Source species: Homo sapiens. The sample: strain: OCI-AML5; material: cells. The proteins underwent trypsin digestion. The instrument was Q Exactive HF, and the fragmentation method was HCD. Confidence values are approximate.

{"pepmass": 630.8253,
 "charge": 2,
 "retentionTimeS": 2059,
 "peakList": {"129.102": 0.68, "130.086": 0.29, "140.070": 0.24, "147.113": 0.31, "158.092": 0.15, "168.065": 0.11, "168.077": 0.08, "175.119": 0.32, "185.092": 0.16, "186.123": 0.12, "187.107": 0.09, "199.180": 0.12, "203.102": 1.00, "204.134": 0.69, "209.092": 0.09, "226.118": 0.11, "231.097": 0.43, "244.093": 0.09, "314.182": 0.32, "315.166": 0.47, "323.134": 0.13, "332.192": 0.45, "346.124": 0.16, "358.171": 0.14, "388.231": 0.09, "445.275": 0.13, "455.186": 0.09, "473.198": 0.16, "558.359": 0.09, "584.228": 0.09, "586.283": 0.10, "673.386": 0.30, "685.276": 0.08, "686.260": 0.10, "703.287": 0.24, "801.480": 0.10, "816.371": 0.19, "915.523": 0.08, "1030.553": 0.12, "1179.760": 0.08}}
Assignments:
- y1, 147.113
- y2, 204.134
- y3, 332.192
- y4, 445.275
- y5, 558.359
- y6, 673.386
- y7, 801.480
- y8, 915.523
- y9, 1030.553
- b2, 231.097
- b3, 346.124
- b6, 703.287
- b7, 816.371
- y1-H2O, 129.102
- y1-NH3, 130.086
- y2-H2O, 186.123
- y2-NH3, 187.107
- y3-H2O, 314.182
- y3-NH3, 315.166
- b6-H2O, 685.276
- b6-NH3, 686.260
- a2, 203.102
- internal DNK, 358.171
- internal DNKD, 473.198
Best hit: TEDNKDLIQGK (99%)
Elemental formula: C52H89N15O21; Theoretical neutral mass: 1259.6357 Da; Bonds covered: 9 of 10; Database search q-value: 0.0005; Cleavage: one end was not made by the enzyme